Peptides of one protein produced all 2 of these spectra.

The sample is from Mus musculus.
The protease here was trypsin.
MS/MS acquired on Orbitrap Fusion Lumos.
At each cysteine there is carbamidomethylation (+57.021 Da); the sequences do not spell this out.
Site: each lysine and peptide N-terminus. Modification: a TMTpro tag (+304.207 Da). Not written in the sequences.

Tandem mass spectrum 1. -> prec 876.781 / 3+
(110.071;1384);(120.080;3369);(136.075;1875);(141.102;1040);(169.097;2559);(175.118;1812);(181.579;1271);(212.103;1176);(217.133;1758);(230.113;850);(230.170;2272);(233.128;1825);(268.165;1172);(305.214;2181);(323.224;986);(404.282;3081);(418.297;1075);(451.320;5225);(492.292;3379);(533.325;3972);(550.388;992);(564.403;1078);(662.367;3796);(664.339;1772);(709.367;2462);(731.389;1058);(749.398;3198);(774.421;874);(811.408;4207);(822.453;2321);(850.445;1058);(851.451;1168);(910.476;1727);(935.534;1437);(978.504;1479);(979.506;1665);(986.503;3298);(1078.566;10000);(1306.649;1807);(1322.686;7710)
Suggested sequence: VEESTQVGGDPFPAVFGDFLGR
Confidence: confident
Annotated peaks:
y1 +R	175.118
y4 +FLG	492.292
y6 +GD	664.339
y7 +F	811.408
y8 +V	910.476
y10 +PA	1078.566
y12 +PF	1322.686
b1 +V	404.282
b2 +E	533.325
b3 +E	662.367
b4 +S	749.398
b5 +T	850.445
b6 +Q	978.504
b10	1306.649
b4-H2O	731.389
a5	822.453
int. PA-CO	141.102
int. PA	169.097
int. TQ-H2O	212.103
int. TQ	230.113
int. PAV	268.165
Imm-F	120.080
whole tag	305.214
b6 isotope	979.506

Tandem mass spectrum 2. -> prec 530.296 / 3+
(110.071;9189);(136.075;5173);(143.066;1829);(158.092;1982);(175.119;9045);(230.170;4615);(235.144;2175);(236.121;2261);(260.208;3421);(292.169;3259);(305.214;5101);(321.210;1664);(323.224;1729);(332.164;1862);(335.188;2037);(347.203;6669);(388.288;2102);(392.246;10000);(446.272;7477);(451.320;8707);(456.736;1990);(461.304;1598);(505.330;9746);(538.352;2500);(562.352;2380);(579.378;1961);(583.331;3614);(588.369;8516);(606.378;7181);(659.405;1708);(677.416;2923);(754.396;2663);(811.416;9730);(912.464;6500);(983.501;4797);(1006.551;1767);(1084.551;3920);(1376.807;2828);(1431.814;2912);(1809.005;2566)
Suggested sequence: SLTATGGNHVTAR
Confidence: confident
Annotated peaks:
y1 +R	175.119
y3 +TA	347.203
y4 +V	446.272
y5 +H	583.331
y5++	292.169
y7 +GN	754.396
y8 +G	811.416
y9 +T	912.464
y9++	456.736
y10 +A	983.501
y11 +T	1084.551
b1 +S	392.246
b2 +L	505.330
b3 +T	606.378
b4 +A	677.416
b8	1006.551
y1-NH3	158.092
b3-H2O	588.369
b4-H2O	659.405
Imm-H	110.071
whole tag	305.214

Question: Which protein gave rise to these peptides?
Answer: Filamin-C (Flnc, Q8VHX6).